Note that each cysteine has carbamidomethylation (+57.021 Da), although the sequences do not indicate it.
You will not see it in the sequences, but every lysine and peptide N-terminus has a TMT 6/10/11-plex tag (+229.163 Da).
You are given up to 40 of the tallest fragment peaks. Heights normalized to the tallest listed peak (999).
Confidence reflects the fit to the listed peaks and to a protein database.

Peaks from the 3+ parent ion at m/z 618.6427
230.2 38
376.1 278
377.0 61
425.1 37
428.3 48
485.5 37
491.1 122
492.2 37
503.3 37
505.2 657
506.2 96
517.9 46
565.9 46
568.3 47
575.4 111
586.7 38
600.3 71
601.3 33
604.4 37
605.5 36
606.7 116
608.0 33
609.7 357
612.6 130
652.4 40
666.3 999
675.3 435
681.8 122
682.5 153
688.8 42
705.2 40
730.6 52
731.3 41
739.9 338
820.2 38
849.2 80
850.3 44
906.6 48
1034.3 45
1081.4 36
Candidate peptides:
1) LDCCAGQDSLEK 99%
Calculated mass: 1852.9065 Da; Precursor error: -0.1 ppm; Bonds covered: 5 of 11; Source protein: Secernin-1 (Scrn1, Q9CZC8); Residues whose order the peaks leave open: L1-A5, G6-Q7, S9-L10
Assignments:
- 376.1: y1
- 505.2: y2
- 705.2: y4
- 820.2: y5
- 503.3: y7++
- 849.2: b5
- 1034.3: b7
- 517.9: b7++
- 575.4: b8++
- 675.3: b10++
- 739.9: b11++
- 666.3: b10-H2O++
- 609.7: b9-H2O++ or y9-H2O++
- 612.6: precursor-H2O+++
- 377.0: y1 iso1
- 506.2: y2 iso1
- 850.3: b5 iso1

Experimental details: The study's record names Homo sapiens and Mus musculus. Sample details: material: hippocampus; tmt channels: Ubqln2 knockout and wild type littermates mixed; method: TMT10-plex SPS-MS3, Orbitrap Fusion; fraction: 11. Proteins were subjected to digestion with trypsin. The method of fragmentation was CID. Fragment tolerance: 0.5 m/z.